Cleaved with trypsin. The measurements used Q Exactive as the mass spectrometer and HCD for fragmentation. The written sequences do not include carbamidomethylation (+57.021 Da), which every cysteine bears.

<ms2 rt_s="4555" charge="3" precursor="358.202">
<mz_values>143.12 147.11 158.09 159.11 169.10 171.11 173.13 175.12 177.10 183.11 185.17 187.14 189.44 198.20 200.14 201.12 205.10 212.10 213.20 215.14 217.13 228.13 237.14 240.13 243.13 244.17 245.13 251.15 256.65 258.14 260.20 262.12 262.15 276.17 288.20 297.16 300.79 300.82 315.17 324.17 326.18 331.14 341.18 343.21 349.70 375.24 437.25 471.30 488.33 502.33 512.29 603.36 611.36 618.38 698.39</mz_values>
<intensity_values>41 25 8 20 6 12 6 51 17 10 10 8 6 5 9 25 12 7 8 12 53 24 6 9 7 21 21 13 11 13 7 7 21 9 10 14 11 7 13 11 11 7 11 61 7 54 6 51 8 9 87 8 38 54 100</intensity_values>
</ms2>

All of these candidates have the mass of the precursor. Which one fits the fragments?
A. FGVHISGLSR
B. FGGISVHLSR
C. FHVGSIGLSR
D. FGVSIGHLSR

The answer is B, FGGISVHLSR. b and y ions matched to peaks: 4 for A, 10 for B, 3 for C and 6 for D.

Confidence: firm, 99%
Identified fragments: 698.39 = y6, 512.29 = y4, 375.24 = y3, 175.12 = y1, 143.12 = internal GI-CO, 611.36 = y5, 201.12 = internal IS, 228.13 = internal GGI, 262.15 = y2, 177.10 = a2, 315.17 = internal GGIS, 251.15 = internal HL, 258.14 = internal GIS, 205.10 = b2, 171.11 = internal GI, 256.65 = y4++, 324.17 = internal SVH, 183.11 = internal IS-H2O, 240.13 = internal GIS-H2O, 158.09 = y1-NH3, 262.12 = b3, 349.70 = y6++, 237.14 = internal VH, 173.13 = internal IS-CO